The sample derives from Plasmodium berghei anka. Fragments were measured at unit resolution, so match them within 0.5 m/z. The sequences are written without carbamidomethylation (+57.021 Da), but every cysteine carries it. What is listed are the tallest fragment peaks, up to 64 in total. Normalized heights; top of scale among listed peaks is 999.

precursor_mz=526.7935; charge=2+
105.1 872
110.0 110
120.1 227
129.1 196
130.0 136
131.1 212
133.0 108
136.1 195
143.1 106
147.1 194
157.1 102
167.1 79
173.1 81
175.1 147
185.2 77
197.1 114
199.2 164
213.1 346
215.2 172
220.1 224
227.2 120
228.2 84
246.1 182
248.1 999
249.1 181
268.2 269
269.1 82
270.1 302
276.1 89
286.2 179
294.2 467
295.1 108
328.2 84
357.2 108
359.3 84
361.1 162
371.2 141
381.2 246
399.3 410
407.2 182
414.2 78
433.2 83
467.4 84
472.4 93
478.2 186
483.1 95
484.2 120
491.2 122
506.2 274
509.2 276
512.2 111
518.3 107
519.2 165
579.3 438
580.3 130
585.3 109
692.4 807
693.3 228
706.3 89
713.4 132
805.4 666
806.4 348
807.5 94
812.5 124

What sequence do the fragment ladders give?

Precursor m/z 526.7935, charge 2+, neutral mass 1051.572 Da.

y ions, from the C-terminus, starting at water plus a proton (19.018):
y1 147.1: +128.1 = K/Q
y2 294.2: +147.1 = F
y3 407.2: +113.0 = L/I
y4 478.2: +71.0 = A
y5 579.3: +101.1 = T
y6 692.4: +113.1 = L/I
y7 805.4: +113.0 = L/I
Difference between MH+ and the last y ion: 247.2 = tentatively C(+57.02) + S, order unknown

Reading the b ions from the N-terminus, with a proton (1.007) as the start:
b2 248.1: +247.1 = tentatively C(+57.02) + S, order unknown
b3 361.1: +113.0 = L/I

Sequence with mass gaps: [247.1]LLTALF(K/Q). Mass does not tell L from I, so L stands for either.

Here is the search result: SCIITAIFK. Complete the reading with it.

247.1: SC(+57.02), 247.063 by calculation
Peptide mass: 1051.574 Da (calculated).

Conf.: confident
Interpreted peaks: 120.1 imm(F), 129.1 y1-18, 147.1 y1, 220.1 a2, 248.1 b2, 276.1 y2-18, 294.2 y2, 361.1 b3, 407.2 y3, 478.2 y4, 579.3 y5, 580.3 y5 iso1, 692.4 y6, 693.3 y6 iso1, 805.4 y7, 806.4 y7 iso1